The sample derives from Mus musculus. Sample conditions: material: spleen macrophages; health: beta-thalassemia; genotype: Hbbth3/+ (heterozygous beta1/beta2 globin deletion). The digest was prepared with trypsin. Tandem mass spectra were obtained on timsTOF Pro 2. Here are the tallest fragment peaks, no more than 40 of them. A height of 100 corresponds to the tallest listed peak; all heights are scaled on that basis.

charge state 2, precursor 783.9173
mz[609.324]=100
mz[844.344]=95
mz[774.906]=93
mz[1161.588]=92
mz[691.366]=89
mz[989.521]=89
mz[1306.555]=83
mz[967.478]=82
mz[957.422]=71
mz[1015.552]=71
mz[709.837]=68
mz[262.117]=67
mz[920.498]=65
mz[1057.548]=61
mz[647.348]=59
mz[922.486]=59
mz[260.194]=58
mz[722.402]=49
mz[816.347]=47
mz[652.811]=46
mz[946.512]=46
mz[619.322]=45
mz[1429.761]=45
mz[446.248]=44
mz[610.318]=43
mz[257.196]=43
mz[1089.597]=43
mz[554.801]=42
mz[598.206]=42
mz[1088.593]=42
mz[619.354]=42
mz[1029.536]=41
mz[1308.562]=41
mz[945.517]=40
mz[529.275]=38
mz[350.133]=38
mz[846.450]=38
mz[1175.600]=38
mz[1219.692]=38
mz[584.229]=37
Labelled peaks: [(257.20, "y2-H2O"), (529.28, "y9(2+)"), (619.35, "a6"), (647.35, "b6"), (774.91, "p-H2O(2+)"), (846.45, "b8"), (920.50, "y8"), (945.52, "b9"), (946.51, "b9 isotope"), (1029.54, "b10-NH3"), (1057.55, "y9"), (1161.59, "b11")]
Best match: Q[-17.0265]IATLHAQVTDMKK
Confidence: very weak, 35%
Close rivals: something unlisted (moderate, 65%)
Neutral mass: 1565.820 Da